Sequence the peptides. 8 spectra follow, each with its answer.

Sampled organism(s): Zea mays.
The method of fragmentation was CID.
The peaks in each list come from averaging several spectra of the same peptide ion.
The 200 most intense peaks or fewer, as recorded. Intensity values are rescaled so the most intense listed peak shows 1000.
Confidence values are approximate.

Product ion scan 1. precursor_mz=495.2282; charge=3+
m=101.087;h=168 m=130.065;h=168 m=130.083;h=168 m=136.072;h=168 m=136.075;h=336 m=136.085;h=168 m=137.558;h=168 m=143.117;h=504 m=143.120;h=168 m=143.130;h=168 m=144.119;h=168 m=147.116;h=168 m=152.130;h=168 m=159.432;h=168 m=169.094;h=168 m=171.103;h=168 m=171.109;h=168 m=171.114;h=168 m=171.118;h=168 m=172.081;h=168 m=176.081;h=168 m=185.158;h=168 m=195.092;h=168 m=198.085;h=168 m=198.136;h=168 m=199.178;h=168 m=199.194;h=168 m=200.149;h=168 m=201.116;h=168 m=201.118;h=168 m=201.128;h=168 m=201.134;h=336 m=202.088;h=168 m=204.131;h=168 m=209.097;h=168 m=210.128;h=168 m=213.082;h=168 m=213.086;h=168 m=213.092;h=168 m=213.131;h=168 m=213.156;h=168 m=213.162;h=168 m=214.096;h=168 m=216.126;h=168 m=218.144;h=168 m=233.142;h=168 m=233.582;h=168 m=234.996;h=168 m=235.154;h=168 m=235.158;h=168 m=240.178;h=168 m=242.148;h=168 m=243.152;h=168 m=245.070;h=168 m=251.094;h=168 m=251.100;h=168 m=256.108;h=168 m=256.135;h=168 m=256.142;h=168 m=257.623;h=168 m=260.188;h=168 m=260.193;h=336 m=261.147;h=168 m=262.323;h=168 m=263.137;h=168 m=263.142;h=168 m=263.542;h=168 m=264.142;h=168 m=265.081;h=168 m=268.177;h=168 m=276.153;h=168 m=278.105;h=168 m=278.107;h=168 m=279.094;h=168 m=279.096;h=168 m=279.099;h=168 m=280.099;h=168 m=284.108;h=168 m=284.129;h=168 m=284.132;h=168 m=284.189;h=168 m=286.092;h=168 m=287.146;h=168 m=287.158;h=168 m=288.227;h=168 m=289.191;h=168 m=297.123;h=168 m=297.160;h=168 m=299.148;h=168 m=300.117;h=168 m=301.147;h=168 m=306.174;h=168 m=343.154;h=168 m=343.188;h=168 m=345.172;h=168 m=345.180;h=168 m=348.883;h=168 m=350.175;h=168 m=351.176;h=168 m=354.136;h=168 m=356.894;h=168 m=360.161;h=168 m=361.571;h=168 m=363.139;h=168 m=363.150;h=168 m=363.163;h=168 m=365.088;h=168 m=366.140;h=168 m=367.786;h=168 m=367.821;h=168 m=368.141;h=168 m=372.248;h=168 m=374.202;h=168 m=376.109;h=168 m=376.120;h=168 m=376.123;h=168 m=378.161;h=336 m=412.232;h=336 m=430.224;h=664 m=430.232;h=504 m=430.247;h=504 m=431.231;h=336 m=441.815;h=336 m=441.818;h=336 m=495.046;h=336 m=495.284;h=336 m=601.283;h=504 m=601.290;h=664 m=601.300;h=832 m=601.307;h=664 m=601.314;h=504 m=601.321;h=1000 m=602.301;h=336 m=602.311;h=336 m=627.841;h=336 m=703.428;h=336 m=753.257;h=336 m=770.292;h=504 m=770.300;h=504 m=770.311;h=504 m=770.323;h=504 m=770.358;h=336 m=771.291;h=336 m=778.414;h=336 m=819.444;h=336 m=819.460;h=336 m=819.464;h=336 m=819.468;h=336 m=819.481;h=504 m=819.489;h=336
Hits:
- YDVYNDLGNPDAK	90%
Modified residues: none
Order taken from the database: Y1-D2, Y4-D6, G8-N9, P10-D11
Peak identities:
601.290 → y(6)
430.232 → y(4)
770.300 → b(6)
136.075 → imm Y
378.161 → b(3)
412.232 → y(4)-H2O
753.257 → b(6)-NH3
130.083 → y(1)-NH3
147.116 → y(1)
201.118 → y(2)-NH3
218.144 → y(2)
251.100 → a(2)
279.096 → b(2)
301.147 → y(6)²⁺
350.175 → a(3)
360.161 → b(3)-H2O

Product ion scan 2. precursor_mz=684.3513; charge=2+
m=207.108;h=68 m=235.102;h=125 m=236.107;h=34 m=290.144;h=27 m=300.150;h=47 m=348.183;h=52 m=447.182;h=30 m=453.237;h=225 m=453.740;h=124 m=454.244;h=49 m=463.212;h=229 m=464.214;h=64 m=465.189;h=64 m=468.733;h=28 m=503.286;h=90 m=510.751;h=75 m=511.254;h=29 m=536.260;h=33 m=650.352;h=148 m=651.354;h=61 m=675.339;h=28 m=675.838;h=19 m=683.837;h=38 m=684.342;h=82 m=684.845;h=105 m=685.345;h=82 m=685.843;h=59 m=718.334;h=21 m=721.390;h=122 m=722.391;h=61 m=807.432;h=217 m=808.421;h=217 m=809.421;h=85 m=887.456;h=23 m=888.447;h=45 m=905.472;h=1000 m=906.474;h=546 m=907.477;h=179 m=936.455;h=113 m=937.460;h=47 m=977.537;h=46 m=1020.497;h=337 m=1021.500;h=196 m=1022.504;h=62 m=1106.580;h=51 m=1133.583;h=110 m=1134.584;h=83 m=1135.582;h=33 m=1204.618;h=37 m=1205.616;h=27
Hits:
- YALDPSAFTNLR	99%
Modified residues: none
Order taken from the database: T9-R12
Peak identities:
905.472 → y(8)
906.474 → y(8) isotope
1020.497 → y(9)
463.212 → b(4)
453.237 → y(8)²⁺
808.421 → y(7)
1021.500 → y(9) isotope
907.477 → y(8) 2nd isotope
650.352 → y(5)
235.102 → b(2)
453.740 → y(8)²⁺ isotope
721.390 → y(6)
1133.583 → y(10)
684.845 → precursor²⁺ isotope
503.286 → y(4)
809.421 → y(7) isotope
1134.584 → y(10) isotope
685.345 → precursor²⁺ 2nd isotope
684.342 → precursor²⁺
510.751 → y(9)²⁺
207.108 → a(2)
464.214 → b(4) isotope
1022.504 → y(9) 2nd isotope
722.391 → y(6) isotope
651.354 → y(5) isotope
685.843 → precursor²⁺ 3rd isotope
348.183 → b(3)
454.244 → y(8)²⁺ 2nd isotope
300.150 → internal ALD
888.447 → y(8)-NH3
1204.618 → y(11)
236.107 → b(2) isotope
1135.582 → y(10) 2nd isotope
511.254 → y(9)²⁺ isotope
675.339 → precursor-H2O²⁺
1205.616 → y(11) isotope
887.456 → y(8)-H2O
718.334 → b(7)
675.838 → precursor-H2O²⁺ isotope

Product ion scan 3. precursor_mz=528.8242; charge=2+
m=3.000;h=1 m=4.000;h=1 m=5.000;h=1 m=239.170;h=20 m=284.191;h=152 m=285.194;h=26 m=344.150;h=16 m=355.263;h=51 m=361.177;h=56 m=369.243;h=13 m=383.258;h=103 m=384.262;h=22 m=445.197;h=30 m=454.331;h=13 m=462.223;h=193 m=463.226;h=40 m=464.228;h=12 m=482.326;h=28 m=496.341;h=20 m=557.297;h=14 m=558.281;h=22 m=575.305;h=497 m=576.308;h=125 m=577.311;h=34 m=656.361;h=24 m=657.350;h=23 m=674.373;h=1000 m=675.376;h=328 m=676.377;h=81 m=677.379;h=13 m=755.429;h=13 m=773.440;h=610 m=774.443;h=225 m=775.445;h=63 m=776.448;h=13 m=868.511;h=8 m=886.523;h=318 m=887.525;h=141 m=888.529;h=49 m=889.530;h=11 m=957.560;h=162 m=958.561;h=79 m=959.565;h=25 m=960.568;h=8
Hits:
- VALVVLTGER	99%
Modified residues: none
Protein match: ATP synthase subunit gamma, chloroplastic (P0C1M0)
Order taken from the database: G8-R10
Peak identities:
674.373 → y(6)
773.440 → y(7)
575.305 → y(5)
675.376 → y(6) isotope
886.523 → y(8)
774.443 → y(7) isotope
462.223 → y(4)
957.560 → y(9)
284.191 → b(3)
887.525 → y(8) isotope
576.308 → y(5) isotope
383.258 → b(4)
676.377 → y(6) 2nd isotope
958.561 → y(9) isotope
775.445 → y(7) 2nd isotope
361.177 → y(3)
355.263 → a(4)
888.529 → y(8) 2nd isotope
463.226 → y(4) isotope
577.311 → y(5) 2nd isotope
445.197 → y(4)-NH3
482.326 → b(5)
285.194 → b(3) isotope
959.565 → y(9) 2nd isotope
656.361 → y(6)-H2O
657.350 → y(6)-NH3
384.262 → b(4) isotope
558.281 → y(5)-NH3
344.150 → y(3)-NH3
557.297 → y(5)-H2O
776.448 → y(7) 3rd isotope
755.429 → y(7)-H2O
677.379 → y(6) 3rd isotope
454.331 → a(5)
464.228 → y(4) 2nd isotope
889.530 → y(8) 3rd isotope
960.568 → y(9) 3rd isotope
868.511 → y(8)-H2O

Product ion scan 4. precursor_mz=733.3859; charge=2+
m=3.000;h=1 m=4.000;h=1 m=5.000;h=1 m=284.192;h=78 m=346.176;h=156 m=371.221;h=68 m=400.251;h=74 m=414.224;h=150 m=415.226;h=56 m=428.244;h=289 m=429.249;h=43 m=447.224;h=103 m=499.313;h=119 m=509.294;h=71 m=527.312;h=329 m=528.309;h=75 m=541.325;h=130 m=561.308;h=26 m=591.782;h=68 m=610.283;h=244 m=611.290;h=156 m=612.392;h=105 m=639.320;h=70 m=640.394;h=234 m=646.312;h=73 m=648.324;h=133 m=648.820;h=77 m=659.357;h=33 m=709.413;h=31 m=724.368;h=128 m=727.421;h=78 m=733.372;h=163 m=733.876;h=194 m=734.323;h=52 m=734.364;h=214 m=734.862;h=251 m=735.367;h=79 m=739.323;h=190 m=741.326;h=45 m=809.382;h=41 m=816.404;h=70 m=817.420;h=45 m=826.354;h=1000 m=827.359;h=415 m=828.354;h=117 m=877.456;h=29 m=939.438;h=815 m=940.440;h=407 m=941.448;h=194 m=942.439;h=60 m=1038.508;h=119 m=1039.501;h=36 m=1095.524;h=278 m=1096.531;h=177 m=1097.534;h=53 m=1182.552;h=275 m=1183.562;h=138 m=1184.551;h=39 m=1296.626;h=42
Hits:
- VALSGVISEYTGGGR	99%
Modified residues: none
Order taken from the database: V1-A2, G12-R15
Peak identities:
826.354 → y(8)
939.438 → y(9)
827.359 → y(8) isotope
940.440 → y(9) isotope
527.312 → b(6)
428.244 → b(5)
1095.524 → y(11)
1182.552 → y(12)
610.283 → y(6)
640.394 → b(7)
733.876 → precursor²⁺ isotope
941.448 → y(9) 2nd isotope
739.323 → y(7)
1096.531 → y(11) isotope
733.372 → precursor²⁺
611.290 → y(6) isotope
346.176 → y(4)
1183.562 → y(12) isotope
648.324 → y(13)²⁺
724.368 → precursor-H2O²⁺
499.313 → a(6)
1038.508 → y(10)
828.354 → y(8) 2nd isotope
612.392 → a(7)
447.224 → y(5)
284.192 → b(3)
727.421 → b(8)
648.820 → y(13)²⁺ isotope
528.309 → b(6) isotope
400.251 → a(5)
509.294 → b(6)-H2O
639.320 → y(13)-H2O²⁺
371.221 → b(4)
591.782 → y(12)²⁺
942.439 → y(9) 3rd isotope
1097.534 → y(11) 2nd isotope
429.249 → b(5) isotope
1184.551 → y(12) 2nd isotope
1039.501 → y(10) isotope
709.413 → b(8)-H2O

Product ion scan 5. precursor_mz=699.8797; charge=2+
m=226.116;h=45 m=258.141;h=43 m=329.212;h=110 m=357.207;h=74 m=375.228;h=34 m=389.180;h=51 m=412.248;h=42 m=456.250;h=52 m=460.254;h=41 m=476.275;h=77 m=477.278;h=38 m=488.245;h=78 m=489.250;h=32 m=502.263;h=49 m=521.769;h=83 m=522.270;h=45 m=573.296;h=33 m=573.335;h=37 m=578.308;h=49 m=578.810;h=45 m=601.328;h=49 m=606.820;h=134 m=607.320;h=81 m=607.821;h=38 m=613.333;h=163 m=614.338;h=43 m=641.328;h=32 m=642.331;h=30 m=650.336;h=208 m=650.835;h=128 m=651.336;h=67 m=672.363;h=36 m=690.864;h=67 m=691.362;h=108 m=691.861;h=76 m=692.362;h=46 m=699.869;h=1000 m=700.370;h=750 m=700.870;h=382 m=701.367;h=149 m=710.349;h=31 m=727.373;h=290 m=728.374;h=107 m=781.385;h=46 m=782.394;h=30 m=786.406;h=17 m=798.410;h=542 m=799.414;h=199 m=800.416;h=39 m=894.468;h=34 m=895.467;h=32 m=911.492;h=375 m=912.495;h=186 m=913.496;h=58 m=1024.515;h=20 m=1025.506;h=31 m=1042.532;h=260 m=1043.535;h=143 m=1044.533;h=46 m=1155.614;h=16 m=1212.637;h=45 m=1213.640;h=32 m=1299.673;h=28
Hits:
- VSGLMLANHTSIR	99%
Modified residues: none
Order taken from the database: S11-R13
Peak identities:
699.869 → precursor²⁺
700.370 → precursor²⁺ isotope
798.410 → y(7)
700.870 → precursor²⁺ 2nd isotope
911.492 → y(8)
727.373 → y(6)
1042.532 → y(9)
650.336 → y(12)²⁺
799.414 → y(7) isotope
912.495 → y(8) isotope
613.333 → y(5)
701.367 → precursor²⁺ 3rd isotope
1043.535 → y(9) isotope
606.820 → y(11)²⁺
650.835 → y(12)²⁺ isotope
329.212 → a(4)
691.362 → precursor-NH3²⁺
728.374 → y(6) isotope
521.769 → y(9)²⁺
607.320 → y(11)²⁺ isotope
488.245 → b(5)
476.275 → y(4)
691.861 → precursor-NH3²⁺ isotope
357.207 → b(4)
690.864 → precursor-H2O²⁺
651.336 → y(12)²⁺ 2nd isotope
913.496 → y(8) 2nd isotope
456.250 → y(8)²⁺
389.180 → internal SGLM
578.308 → y(10)²⁺
601.328 → b(6)
1044.533 → y(9) 2nd isotope
692.362 → precursor-NH3²⁺ 2nd isotope
781.385 → y(7)-NH3
578.810 → y(10)²⁺ isotope
226.116 → b(3)-H2O
522.270 → y(9)²⁺ isotope
1212.637 → y(11)
258.141 → internal SGL
614.338 → y(5) isotope
460.254 → a(5)
800.416 → y(7) 2nd isotope
477.278 → y(4) isotope
607.821 → y(11)²⁺ 2nd isotope
573.335 → a(6)
672.363 → b(7)
375.228 → y(3)
894.468 → y(8)-NH3
895.467 → y(8)-NH3 isotope
641.328 → y(12)-H2O²⁺
1213.640 → y(11) isotope
489.250 → b(5) isotope
1025.506 → y(9)-NH3
710.349 → y(6)-NH3
782.394 → y(7)-NH3 isotope
1299.673 → y(12)
1024.515 → b(10)
786.406 → b(8)
1155.614 → y(10)

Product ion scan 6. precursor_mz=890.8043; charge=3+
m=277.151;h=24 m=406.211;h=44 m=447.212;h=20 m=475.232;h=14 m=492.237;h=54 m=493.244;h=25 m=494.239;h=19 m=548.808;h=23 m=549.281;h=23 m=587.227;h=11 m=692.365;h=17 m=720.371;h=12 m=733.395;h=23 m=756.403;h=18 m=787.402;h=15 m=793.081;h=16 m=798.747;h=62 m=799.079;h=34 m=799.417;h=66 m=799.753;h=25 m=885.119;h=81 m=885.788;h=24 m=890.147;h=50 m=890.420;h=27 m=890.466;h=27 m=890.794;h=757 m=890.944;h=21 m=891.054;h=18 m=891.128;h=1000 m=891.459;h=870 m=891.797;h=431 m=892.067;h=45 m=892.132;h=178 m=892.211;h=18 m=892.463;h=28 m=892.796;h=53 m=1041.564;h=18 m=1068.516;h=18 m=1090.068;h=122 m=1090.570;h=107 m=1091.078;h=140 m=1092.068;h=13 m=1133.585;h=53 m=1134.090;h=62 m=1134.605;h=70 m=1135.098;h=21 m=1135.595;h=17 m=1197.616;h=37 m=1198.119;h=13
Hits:
- YLQSPGTTDDAKPVTHLLAIDLSSK	90%
Modified residues: none
Order taken from the database: Y1-L2, P5-T15, H16-L18, A19-I20, D21-K25
Peak identities:
891.128 → precursor³⁺ isotope
891.459 → precursor³⁺ 2nd isotope
890.794 → precursor³⁺
891.797 → precursor³⁺ 3rd isotope
1091.078 → y(21)²⁺ 2nd isotope
1090.068 → y(21)²⁺
1090.570 → y(21)²⁺ isotope
885.119 → precursor-NH3³⁺
1134.605 → y(22)²⁺ 2nd isotope
799.417 → y(23)³⁺ 2nd isotope
1134.090 → y(22)²⁺ isotope
798.747 → y(23)³⁺
492.237 → b(4)
1133.585 → y(22)²⁺
1197.616 → y(23)²⁺
799.079 → y(23)³⁺ isotope
493.244 → b(4) isotope
799.753 → y(23)³⁺ 3rd isotope
277.151 → b(2)
548.808 → y(10)²⁺
549.281 → y(5)
733.395 → y(7)
1135.098 → y(22)²⁺ 3rd isotope
1198.119 → y(23)²⁺ isotope
587.227 → internal PGTTDD

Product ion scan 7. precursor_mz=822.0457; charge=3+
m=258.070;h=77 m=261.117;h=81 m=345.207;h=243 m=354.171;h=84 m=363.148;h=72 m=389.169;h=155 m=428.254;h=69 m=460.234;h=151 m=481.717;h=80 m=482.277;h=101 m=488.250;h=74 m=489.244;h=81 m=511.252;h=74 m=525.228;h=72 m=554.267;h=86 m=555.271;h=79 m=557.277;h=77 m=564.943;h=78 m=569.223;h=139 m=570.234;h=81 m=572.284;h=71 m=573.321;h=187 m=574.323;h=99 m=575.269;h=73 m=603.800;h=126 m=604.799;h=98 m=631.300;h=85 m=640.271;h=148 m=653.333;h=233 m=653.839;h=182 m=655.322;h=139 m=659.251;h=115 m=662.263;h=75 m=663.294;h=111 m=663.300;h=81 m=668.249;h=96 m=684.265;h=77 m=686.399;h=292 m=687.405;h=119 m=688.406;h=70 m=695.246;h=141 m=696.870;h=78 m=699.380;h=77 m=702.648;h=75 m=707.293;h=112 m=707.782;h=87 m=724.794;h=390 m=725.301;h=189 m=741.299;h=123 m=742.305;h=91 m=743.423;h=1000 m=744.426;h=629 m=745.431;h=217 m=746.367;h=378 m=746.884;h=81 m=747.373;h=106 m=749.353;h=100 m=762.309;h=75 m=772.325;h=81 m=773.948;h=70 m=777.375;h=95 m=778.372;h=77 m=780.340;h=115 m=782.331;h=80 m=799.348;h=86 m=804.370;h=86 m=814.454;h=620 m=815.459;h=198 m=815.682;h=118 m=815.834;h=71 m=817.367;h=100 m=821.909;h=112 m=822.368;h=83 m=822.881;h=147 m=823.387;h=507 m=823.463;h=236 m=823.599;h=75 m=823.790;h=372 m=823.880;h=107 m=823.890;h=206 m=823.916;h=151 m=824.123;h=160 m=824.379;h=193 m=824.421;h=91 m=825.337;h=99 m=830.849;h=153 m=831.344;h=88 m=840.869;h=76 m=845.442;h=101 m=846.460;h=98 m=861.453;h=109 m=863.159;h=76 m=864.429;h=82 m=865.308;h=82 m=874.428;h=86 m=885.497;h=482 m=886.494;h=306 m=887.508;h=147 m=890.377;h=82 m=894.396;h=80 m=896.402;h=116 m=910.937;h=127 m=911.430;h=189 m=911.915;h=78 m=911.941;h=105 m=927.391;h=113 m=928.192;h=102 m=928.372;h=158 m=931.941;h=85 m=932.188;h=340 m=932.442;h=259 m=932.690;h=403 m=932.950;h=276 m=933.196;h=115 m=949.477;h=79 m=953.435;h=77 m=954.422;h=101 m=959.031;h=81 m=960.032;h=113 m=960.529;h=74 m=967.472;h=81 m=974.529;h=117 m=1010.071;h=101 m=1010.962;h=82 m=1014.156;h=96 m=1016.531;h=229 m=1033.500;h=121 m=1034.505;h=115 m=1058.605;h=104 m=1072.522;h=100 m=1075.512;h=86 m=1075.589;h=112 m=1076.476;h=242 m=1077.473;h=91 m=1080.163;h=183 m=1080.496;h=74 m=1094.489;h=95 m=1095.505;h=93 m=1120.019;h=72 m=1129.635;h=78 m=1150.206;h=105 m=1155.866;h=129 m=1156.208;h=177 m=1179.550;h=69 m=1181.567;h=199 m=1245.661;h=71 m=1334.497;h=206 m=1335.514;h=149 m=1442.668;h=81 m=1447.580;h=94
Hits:
- YGYN[Deamidated]AATGEYEDLMAAGIIDPTK	99%
Modified residues: deamidation on N4
Order taken from the database: Y1-A5, A6-G8, Y10-D12, P21-K23
Peak identities:
743.423 → y(7)
744.426 → y(7) isotope
814.454 → y(8)
885.497 → y(9)
886.494 → y(9) isotope
686.399 → y(6)
345.207 → y(3)
1016.531 → y(10)
745.431 → y(7) 2nd isotope
815.459 → y(8) isotope
824.379 → y(15)-H2O²⁺
573.321 → y(5)
928.372 → b(9)
460.234 → y(4)
887.508 → y(9) 2nd isotope
687.405 → y(6) isotope
574.323 → y(5) isotope
799.348 → b(8)
570.234 → b(5)
1129.635 → y(11)
688.406 → y(6) 2nd isotope

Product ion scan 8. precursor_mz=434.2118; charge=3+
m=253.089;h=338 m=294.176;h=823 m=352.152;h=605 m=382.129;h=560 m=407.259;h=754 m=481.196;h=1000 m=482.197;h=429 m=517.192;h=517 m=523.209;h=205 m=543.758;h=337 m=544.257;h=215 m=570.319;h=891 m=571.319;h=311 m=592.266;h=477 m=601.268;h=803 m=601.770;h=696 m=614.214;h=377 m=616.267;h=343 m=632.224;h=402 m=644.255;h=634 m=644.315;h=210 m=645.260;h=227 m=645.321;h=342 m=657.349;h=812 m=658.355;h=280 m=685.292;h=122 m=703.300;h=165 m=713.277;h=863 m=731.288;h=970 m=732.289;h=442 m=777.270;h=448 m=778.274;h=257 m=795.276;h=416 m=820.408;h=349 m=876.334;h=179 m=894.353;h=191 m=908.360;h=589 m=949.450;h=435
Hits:
- VDHEYSYLFK	99%
Modified residues: none
Order taken from the database: F9-K10
Peak identities:
481.196 → b(4)
731.288 → b(6)
570.319 → y(4)
713.277 → b(6)-H2O
294.176 → y(2)
657.349 → y(5)
601.268 → y(9)²⁺
407.259 → y(3)
601.770 → y(9)²⁺ isotope
644.255 → b(5)
352.152 → b(3)
382.129 → internal DHE
517.192 → internal HEYS
592.266 → y(9)-H2O²⁺
732.289 → b(6) isotope
949.450 → y(7)
482.197 → b(4) isotope
820.408 → y(6)
616.267 → a(5)
253.089 → internal DH
543.758 → y(8)²⁺
571.319 → y(4) isotope
658.355 → y(5) isotope
645.260 → b(5) isotope
544.257 → y(8)²⁺ isotope
894.353 → b(7)
876.334 → b(7)-H2O
703.300 → a(6)